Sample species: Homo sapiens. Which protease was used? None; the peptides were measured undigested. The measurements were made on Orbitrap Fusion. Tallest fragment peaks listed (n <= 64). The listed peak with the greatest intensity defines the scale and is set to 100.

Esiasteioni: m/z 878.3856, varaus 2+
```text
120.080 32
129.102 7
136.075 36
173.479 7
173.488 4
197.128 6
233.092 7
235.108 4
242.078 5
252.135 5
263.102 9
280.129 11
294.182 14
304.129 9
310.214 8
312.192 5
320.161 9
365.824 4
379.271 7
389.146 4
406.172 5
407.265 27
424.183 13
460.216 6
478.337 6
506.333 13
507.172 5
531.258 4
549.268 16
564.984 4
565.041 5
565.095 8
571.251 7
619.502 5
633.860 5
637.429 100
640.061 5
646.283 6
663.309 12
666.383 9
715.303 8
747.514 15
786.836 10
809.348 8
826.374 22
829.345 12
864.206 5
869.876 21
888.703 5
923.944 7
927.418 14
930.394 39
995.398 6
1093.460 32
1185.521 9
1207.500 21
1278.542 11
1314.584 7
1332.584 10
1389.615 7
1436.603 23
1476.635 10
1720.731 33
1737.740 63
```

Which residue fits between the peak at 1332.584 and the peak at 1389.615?
A gap of 57.031 fits glycine (G), residue mass 57.021.

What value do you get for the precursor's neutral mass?
1754.757 Da, obtained as 2 × (m/z − 1.00728).

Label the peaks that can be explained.
y2 +NF at 280.129; y4 +GS at 424.183; y5 +F at 571.251; y7 +GS at 715.303; y8 +N at 829.345; y9 +T at 930.394; y10 +Y at 1093.460; y11 +N at 1207.500; y12 +A at 1278.542; y14 +SA at 1436.603; b3 +GVY at 320.161; b6 +SAA at 549.268; b7 +N at 663.309; b8 +Y at 826.374; b9 +T at 927.418; b12 +NGS at 1185.521; b13 +F at 1332.584; b14 +G at 1389.615; b15 +S at 1476.635; y2-NH3 at 263.102; y4-H2O at 406.172; b5-H2O at 460.216; b6-H2O at 531.258; b7-NH3 at 646.283; b8-NH3 at 809.348; b13-H2O at 1314.584; a2 at 129.102; precursor-NH3(2+) at 869.876; internal SF at 235.108; imm. F at 120.080; imm. Y at 136.075

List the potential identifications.
GVYSAANYTNGSFGSNF
Match confidence: near certain

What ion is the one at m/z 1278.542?
Peak m/z 1278.542 -> y12: the last 12 residues (ANYTNGSFGSNF), charge 1+.

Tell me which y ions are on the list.
y2, y4, y5, y7, y8, y9, y10, y11, y12 and y14.

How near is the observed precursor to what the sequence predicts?
The calculated value is m/z 878.3841, and the resulting error is +1.7 ppm.

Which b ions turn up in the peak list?
b3, b6, b7, b8, b9, b12, b13, b14 and b15.